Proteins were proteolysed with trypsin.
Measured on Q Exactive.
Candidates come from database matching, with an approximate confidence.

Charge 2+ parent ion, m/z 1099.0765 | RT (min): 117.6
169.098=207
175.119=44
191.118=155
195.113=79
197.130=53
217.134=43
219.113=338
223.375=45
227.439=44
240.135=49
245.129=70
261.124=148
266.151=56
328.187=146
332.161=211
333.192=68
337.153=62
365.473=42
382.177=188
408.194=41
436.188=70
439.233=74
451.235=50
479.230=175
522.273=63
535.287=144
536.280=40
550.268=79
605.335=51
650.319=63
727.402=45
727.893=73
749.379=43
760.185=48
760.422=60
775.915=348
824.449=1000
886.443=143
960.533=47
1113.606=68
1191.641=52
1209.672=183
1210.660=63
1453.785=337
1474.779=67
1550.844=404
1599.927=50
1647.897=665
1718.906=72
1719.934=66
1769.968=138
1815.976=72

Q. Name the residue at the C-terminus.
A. Lysine [K].

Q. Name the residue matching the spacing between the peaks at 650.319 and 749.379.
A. Peak-to-peak difference 99.060; matches valine (V), residue mass 99.068.

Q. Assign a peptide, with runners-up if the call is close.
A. AFYPAPPPFPLLHVDTTWK
Confidence in the match: almost certain

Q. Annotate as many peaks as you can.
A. 169.10 is int PA; 191.12 is a(2); 195.11 is int PP; 217.13 is int PF-CO; 219.11 is b(2); 245.13 is int PF; 261.12 is int YP; 266.15 is int PAP; 332.16 is int YPA; 333.19 is y(2); 382.18 is b(3); 408.19 is int FYP; 439.23 is int PPPF; 451.24 is a(4); 479.23 is b(4); 522.27 is a(5); 535.29 is y(4); 550.27 is b(5); 605.34 is y(10)(2+); 650.32 is y(5); 727.40 is y(12)(2+); 749.38 is y(6); 775.92 is y(13)(2+); 824.45 is y(14)(2+); 886.44 is y(7); 1191.64 is y(10)-H2O; 1209.67 is y(10); 1453.79 is y(12); 1550.84 is y(13); 1647.90 is y(14); 1718.91 is y(15); 1815.98 is y(16)

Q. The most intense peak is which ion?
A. m/z 824.449 = y(14)(2+); the last 14 residues (PPPFPLLHVDTTWK), charge 2+.